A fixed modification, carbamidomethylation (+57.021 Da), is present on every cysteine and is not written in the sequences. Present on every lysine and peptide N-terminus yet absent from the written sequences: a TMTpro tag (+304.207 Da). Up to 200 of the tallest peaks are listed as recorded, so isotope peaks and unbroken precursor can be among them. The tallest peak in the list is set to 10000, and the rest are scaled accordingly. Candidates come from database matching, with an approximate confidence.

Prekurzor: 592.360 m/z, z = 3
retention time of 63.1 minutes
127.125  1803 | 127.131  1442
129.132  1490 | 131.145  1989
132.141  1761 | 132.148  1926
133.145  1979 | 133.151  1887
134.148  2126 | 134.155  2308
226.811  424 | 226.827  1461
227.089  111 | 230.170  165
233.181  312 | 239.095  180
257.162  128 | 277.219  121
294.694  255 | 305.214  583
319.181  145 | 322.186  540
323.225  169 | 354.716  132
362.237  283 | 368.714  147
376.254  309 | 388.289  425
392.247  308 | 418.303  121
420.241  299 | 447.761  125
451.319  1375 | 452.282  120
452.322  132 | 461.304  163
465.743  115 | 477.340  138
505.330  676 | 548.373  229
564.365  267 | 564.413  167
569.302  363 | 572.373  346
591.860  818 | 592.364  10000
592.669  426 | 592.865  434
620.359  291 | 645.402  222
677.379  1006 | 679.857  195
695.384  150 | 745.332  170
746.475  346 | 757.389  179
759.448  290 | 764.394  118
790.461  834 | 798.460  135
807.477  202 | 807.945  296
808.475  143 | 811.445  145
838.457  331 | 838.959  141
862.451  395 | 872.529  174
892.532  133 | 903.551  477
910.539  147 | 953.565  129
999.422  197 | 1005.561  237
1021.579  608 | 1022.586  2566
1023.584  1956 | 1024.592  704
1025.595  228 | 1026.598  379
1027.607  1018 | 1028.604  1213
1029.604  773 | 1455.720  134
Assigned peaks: 451.319 is y1; 294.694 is y2++; 645.402 is y3; 759.448 is y4; 872.529 is y5; 362.237 is b1; 461.304 is b2; 677.379 is b4; 790.461 is b5; 903.551 is b6; 592.364 is prec+++; 305.214 is cleaved tag; 127.125 is reporter ion; 127.131 is reporter ion; 129.132 is reporter ion; 131.145 is reporter ion; 132.141 is reporter ion; 132.148 is reporter ion; 133.145 is reporter ion; 133.151 is reporter ion; 134.148 is reporter ion; 134.155 is reporter ion; 452.322 is y1 M+1
Shortlist:
1. GVSEILINGHK: confident
Share of listed intensity explained: 60%
Species: Bdellovibrio bacteriovorus
Observed mass: 1774.058 Da
Order not shown by the fragments: S3-E4

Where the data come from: The specimen is from Bdellovibrio bacteriovorus HD100. The sample: strain: HD100 and K-12 MG1655; material: cell pellet; genotype: wild type; medium: Ca/HEPES buffer. Enzyme: trypsin. Instrument | Orbitrap Fusion Lumos.